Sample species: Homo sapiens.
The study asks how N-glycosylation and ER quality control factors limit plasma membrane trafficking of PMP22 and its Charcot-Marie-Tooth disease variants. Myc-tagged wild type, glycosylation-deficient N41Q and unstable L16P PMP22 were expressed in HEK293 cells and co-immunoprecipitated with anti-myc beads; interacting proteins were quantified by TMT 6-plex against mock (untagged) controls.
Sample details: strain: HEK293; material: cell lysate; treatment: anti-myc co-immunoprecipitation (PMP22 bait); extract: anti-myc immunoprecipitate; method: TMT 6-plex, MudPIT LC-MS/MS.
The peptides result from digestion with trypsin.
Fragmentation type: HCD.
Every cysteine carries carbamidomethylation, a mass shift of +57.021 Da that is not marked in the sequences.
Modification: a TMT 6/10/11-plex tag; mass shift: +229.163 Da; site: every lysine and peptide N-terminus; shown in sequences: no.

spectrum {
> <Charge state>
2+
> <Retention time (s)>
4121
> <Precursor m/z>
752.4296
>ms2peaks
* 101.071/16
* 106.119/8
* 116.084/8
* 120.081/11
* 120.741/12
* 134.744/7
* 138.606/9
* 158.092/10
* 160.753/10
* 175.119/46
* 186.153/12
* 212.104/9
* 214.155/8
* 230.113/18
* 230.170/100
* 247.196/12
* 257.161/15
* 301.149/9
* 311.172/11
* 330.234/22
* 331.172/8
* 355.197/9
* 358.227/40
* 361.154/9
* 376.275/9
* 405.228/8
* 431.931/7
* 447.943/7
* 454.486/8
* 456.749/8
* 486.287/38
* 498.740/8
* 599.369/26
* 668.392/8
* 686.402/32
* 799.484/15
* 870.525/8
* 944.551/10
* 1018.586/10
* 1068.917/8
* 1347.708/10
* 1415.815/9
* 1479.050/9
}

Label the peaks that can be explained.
[(175.119, "y1 +R"), (405.228, "y3 +MV"), (358.227, "b1 +Q"), (486.287, "b2 +Q"), (599.369, "b3 +I"), (686.402, "b4 +S"), (799.484, "b5 +L"), (870.525, "b6 +A"), (158.092, "y1-NH3"), (257.161, "y2-NH3"), (668.392, "b4-H2O"), (330.234, "a1"), (212.104, "internal TQ-H2O"), (230.113, "internal TQ"), (301.149, "internal ATQ"), (361.154, "internal TQM"), (101.071, "immonium Q"), (230.170, "intact tag")]

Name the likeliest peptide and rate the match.
QQISLATQMVR
Confidence: confident

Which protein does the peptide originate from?
T-complex protein 1 subunit epsilon (CCT5, P48643), residues 515 to 525.

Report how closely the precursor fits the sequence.
From the calculated m/z, 752.4294, an error of +0.3 ppm follows.

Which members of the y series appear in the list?
y1 and y3.